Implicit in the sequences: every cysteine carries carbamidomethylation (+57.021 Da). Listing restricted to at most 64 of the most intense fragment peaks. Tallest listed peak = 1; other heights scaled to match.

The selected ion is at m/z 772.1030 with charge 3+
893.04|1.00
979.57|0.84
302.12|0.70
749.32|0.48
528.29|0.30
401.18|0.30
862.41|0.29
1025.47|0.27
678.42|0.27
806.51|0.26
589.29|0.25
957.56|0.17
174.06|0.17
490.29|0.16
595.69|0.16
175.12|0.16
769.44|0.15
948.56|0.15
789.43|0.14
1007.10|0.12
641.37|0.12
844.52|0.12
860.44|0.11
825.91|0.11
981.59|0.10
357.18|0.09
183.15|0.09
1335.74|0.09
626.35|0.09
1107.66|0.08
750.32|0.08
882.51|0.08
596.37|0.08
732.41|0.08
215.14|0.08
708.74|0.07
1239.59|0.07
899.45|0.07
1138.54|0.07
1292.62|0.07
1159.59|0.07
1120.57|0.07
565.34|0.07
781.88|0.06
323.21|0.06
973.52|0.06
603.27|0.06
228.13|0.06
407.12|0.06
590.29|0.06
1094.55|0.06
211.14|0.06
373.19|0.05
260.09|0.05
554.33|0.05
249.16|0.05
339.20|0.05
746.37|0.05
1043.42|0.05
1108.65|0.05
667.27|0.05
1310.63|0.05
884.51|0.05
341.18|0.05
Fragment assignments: 174.06 b1+ | 175.12 y1+ | 183.15 int PL-CO | 211.14 int PL | 228.13 int QV | 302.12 b2+ | 323.21 int PPK | 339.20 int PLQ | 357.18 int QVE | 373.19 a3+ | 401.18 b3+ | 490.29 y8++ | 528.29 y4+ | 554.33 y9++ | 641.37 y5+ | 678.42 int PPKELL | 769.44 y6+ | 844.52 y14++ | 882.51 y7+ | 893.04 y15++ | 948.56 y16-H2O++ | 957.56 y16++ | 979.57 y8+ | 1007.10 y17++ | 1094.55 b9+ | 1107.66 y9+
What it could be:
* [+42.0106]-MQVEPPKELLKPLQLPQQR 0.99
PTMs: acetylation on the N-terminus; Molecular formula: C104H176N28O29S; Error: -0.3 ppm; Intensity explained: 58%; Cleavages seen: 13 of 18; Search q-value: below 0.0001; Protein: Alanine--glyoxylate aminotransferase (103316660, A0A7M7M6E8); Protein positions: 1-19; Neutral mass: 2313.287 Da; Order not shown by the fragments: P6-L9, P16-Q18
Likely co-fragmented peptide: SDGM[+15.9949]LFPDKATLYICGIEDR/3 at m/z 773.03, with 260.09 b3+ | 407.12 b4+ | 589.29 y5+ | 667.27 b6+ | 749.32 y6+ | 862.41 y7+ | 1025.47 y8+ | 1292.62 b12+

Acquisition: The sample is from Nasonia vitripennis. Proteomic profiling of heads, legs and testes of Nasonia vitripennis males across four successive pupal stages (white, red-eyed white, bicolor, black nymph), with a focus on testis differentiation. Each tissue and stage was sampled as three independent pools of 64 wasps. Proteins were digested with trypsin. Mass spectrometer used: Q Exactive HF.